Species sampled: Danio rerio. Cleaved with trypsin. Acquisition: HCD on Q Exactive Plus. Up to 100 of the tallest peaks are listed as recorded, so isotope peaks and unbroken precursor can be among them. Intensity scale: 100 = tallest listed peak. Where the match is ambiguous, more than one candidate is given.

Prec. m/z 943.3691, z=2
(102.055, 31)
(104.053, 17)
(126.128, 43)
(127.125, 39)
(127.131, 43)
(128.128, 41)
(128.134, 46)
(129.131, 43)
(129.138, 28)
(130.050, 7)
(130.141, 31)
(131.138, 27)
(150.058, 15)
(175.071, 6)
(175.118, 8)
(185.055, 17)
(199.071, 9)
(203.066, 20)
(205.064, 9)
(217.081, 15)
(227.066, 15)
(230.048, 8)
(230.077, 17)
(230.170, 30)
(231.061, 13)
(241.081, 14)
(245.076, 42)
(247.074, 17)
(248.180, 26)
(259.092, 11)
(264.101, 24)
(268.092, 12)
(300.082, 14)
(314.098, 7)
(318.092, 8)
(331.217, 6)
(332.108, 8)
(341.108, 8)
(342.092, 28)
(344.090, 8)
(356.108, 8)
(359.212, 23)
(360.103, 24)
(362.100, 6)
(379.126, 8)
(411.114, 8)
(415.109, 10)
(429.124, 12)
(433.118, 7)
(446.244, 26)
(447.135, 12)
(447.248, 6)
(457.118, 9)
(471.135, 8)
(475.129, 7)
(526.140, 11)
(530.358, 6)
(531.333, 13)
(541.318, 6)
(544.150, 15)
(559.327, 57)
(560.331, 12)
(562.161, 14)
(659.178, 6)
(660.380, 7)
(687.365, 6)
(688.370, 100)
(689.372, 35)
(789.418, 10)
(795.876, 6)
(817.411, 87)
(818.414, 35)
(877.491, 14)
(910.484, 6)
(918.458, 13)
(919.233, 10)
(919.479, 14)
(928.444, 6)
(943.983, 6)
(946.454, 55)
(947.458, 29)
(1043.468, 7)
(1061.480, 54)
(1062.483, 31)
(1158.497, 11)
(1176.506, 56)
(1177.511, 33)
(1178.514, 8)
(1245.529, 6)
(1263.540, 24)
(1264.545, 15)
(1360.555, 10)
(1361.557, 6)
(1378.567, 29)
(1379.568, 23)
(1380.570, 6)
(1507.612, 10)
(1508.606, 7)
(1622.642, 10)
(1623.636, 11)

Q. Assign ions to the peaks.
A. 150.058: y1 +M, 264.101: y2 +N, 379.126: y3 +D, 359.212: b1 +[+229.1629]-E, 446.244: b2 +S, 559.327: b3 +L, 688.370: b4 +E, 817.411: b5 +E, 946.454: b6 +E, 1061.480: b7 +D, 1176.506: b8 +D, 1263.540: b9 +S, 1378.567: b10 +D, 1507.612: b11 +E, 1622.642: b12 +D, 247.074: y2-NH3, 362.100: y3-NH3, 541.318: b3-H2O, 928.444: b6-H2O, 1043.468: b7-H2O, 1158.497: b8-H2O, 1245.529: b9-H2O, 1360.555: b10-H2O, 331.217: a1, 531.333: a3, 789.418: a5, 918.458: a6, 175.071: int(DS-CO), 185.055: int(DS-H2O), 203.066: int(DS), 217.081: int(ED-CO), 227.066: int(ED-H2O), 230.077: int(DN), 231.061: int(DD), 241.081: int(EE-H2O), 245.076: int(ED), 259.092: int(EE), 300.082: int(DDS-H2O), 314.098: int(SDE-H2O), 318.092: int(DDS), 332.108: int(SDE), 342.092: int(EDD-H2O), 360.103: int(EDD), 433.118: int(DDSD), 447.135: int(EDDS), 102.055: E immonium, 104.053: M immonium, 230.170: tag ion, 126.128: reporter ion, 127.125: reporter ion, 127.131: reporter ion, 128.128: reporter ion, 128.134: reporter ion, 129.131: reporter ion, 129.138: reporter ion, 130.141: reporter ion, 131.138: reporter ion, 447.248: b2 M+1, 560.331: b3 M+1, 689.372: b4 M+1, 818.414: b5 M+1, 947.458: b6 M+1, 1062.483: b7 M+1, 1177.511: b8 M+1, 1178.514: b8 M+2, 1264.545: b9 M+1, 1361.557: b10-H2O M+1, 1379.568: b10 M+1, 1380.570: b10 M+2, 1508.606: b11 M+1, 1623.636: b12 M+1

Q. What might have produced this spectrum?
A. [+229.1629]-ESLEEEDDSDEDNM
Match confidence: very strong

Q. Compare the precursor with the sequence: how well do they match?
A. theoretical_mz=943.3702; error=-1.1 ppm.

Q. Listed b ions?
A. b1, b2, b3, b4, b5, b6, b7, b8, b9, b10, b11 and b12.

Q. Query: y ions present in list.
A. y1, y2 and y3.